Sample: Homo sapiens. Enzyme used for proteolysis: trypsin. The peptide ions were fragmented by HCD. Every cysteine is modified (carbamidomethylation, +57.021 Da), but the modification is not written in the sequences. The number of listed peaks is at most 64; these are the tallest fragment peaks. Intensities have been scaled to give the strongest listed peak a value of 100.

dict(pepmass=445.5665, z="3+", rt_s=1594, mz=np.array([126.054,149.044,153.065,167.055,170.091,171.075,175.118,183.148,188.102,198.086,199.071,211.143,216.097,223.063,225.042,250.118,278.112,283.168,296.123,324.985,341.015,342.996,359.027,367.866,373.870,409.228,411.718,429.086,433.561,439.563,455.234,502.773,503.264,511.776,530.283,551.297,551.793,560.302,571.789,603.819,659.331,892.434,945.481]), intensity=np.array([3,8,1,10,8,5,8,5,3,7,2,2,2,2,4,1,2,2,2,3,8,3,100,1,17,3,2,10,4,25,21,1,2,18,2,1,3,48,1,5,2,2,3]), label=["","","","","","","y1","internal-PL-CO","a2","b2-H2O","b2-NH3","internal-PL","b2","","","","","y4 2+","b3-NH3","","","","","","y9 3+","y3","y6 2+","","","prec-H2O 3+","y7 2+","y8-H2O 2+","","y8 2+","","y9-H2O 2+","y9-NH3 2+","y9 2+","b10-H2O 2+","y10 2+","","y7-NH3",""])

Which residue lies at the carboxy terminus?
It is arginine (R).

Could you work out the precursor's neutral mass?
1333.678 Da, found by subtracting 1.00728 from the m/z and multiplying the difference by 3.

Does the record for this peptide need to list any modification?
No, nothing to report.

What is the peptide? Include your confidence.
QSPLSQERPHR - firm, 99%